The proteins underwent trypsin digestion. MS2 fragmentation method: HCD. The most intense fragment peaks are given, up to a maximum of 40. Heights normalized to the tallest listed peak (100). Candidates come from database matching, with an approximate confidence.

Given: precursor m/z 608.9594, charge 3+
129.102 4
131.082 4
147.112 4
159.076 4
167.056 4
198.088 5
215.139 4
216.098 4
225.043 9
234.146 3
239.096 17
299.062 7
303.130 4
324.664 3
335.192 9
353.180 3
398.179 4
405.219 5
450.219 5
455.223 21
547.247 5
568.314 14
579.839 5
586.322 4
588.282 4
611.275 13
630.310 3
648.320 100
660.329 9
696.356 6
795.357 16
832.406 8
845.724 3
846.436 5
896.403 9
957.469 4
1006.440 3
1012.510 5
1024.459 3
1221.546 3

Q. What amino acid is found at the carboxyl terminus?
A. K = lysine.

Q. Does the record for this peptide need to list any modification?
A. Yes, the peptide is modified: oxidation on M14.

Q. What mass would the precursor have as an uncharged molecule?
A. 1823.856 Da, found by subtracting 1.00728 from the m/z and multiplying the difference by 3.

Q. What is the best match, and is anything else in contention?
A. GTGSGLIGASGATM[Oxidation]PTDTSK
Estimated probability: 99%
Could also be: n/a

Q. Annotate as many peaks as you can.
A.
129.102 → y1-H2O
131.082 → a2
147.112 → y1
159.076 → b2
198.088 → b3-H2O
216.098 → b3
234.146 → y2
303.130 → b4
324.664 → y6 2+
335.192 → y3
398.179 → y7 2+
450.219 → y4
455.223 → b6-H2O
547.247 → y11-H2O 2+
568.314 → b7-H2O
586.322 → b7
611.275 → y13-H2O 2+
630.310 → y6-H2O
648.320 → y6
795.357 → y7
832.406 → y8-CH4SO
896.403 → y8
1006.440 → y10-H2O
1012.510 → b13-H2O
1024.459 → y10
1221.546 → y13-H2O

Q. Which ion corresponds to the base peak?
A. Assignment for m/z 648.320: y6, i.e. the last 6 residues (PTDTSK), charge 1+.

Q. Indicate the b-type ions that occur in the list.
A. b2, b3, b4 and b7.

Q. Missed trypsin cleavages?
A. Count: 0.